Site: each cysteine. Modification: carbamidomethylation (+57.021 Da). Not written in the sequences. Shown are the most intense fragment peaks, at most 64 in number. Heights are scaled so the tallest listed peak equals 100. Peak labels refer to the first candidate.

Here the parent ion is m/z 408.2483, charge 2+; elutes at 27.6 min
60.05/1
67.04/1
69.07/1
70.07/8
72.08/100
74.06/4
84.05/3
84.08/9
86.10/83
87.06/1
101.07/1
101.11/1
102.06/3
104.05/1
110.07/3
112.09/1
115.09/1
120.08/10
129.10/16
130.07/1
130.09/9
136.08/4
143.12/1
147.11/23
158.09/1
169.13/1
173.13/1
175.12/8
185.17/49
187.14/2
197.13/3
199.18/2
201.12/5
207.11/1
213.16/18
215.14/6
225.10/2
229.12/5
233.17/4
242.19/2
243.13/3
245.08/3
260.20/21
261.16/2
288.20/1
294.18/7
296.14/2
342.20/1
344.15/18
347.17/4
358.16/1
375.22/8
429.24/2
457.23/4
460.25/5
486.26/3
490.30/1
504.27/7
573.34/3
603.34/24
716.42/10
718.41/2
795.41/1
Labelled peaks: 72.08 (imm. V), 84.05 (imm. E-H2O), 84.08 (imm. K-NH3), 86.10 (imm. L/I), 101.11 (imm. K), 102.06 (imm. E), 129.10 (y1-H2O), 130.09 (y1-NH3), 147.11 (y1), 185.17 (a2), 201.12 (internal VE-CO), 213.16 (b2), 229.12 (internal VE), 242.19 (y2-H2O), 245.08 (internal ED), 260.20 (y2), 342.20 (internal LVE), 344.15 (internal VED), 358.16 (internal EDL), 375.22 (y3), 457.23 (internal LVED), 486.26 (y4-H2O), 504.27 (y4), 603.34 (y5), 716.42 (y6)
Shortlist:
1. VLVEDLK, 0.99
Modifications: none; Monoisotopic mass: 814.4800 Da; Error: +2.5 ppm; Share of listed intensity explained: 80%; Bond coverage: 6 of 6; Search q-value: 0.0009; Neutral mass: 814.482 Da; Stretches of unproven order: none

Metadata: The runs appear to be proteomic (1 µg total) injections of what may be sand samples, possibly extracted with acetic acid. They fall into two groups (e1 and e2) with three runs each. Proteins were cut into peptides with trypsin. Fragmented using HCD.